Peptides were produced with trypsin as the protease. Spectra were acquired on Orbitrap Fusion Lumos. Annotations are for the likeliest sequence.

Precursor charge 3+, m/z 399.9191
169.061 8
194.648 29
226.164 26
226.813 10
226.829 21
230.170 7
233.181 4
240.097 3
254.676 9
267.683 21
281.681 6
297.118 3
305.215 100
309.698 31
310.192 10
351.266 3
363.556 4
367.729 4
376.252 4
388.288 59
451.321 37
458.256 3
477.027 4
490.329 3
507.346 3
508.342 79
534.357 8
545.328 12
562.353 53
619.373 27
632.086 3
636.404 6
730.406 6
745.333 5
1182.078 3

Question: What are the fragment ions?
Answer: y1(2+) (226.16) | y2(2+) (254.68) | y3-NH3(2+) (281.68) | whole tag (305.22) | b1 (376.25) | y1 (451.32) | a3 (490.33) | y2 (508.34) | y3-NH3 (562.35) | b4 (619.37)

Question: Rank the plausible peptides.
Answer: [TMTpro]-AAATAGK[TMTpro] (90%)

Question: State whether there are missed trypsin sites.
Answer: None present.

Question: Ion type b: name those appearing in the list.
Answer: b1 and b4.

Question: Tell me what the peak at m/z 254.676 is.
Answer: Peak at m/z 254.676, assigned y2(2+): the last 2 residues (GK), charge 2+.

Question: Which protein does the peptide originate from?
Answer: D-alanyl-D-alanine carboxypeptidase (Bd0816, Q6MPN2), residues 37 to 43.